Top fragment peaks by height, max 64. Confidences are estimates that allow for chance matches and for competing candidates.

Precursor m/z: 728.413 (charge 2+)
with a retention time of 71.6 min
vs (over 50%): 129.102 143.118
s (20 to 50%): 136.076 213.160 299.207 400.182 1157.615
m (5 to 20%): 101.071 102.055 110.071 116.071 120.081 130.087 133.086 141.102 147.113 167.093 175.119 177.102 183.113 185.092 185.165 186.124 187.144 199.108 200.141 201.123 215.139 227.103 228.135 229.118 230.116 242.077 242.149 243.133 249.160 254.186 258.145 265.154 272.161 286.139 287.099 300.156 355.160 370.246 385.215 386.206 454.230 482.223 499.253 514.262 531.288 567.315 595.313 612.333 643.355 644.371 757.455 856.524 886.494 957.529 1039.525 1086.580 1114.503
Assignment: (+57.02)-LKAEAELLQQQK, 90%
PTMs: carbamidomethylation on the N-terminus
Molecular formula: C63H110N18O21
Calculated mass: 1454.8093 Da
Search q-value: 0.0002
Species: Homo sapiens
Neutral mass: 1454.811 Da
Identified fragments: 147.113: y1; 531.288: y4; 644.371: y5; 757.455: y6; 886.494: y7; 957.529: y8; 1086.580: y9; 1157.615: y10; 643.355: y11²⁺; 299.207: b2; 370.246: b3; 129.102: y1-H2O; 130.087: y1-NH3; 258.145: y2-NH3; 386.206: y3-NH3; 514.262: y4-NH3; 143.118: a1; 101.071: imm Q; 102.055: imm E

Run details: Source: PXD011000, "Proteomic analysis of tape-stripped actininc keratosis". This one is from Homo sapiens. Experimental condition: material: skin stratum corneum (tape strip); clinical group: actinic keratosis lesion. Proteins were digested with trypsin. Instrument used: Q Exactive. Fragmentation used: HCD.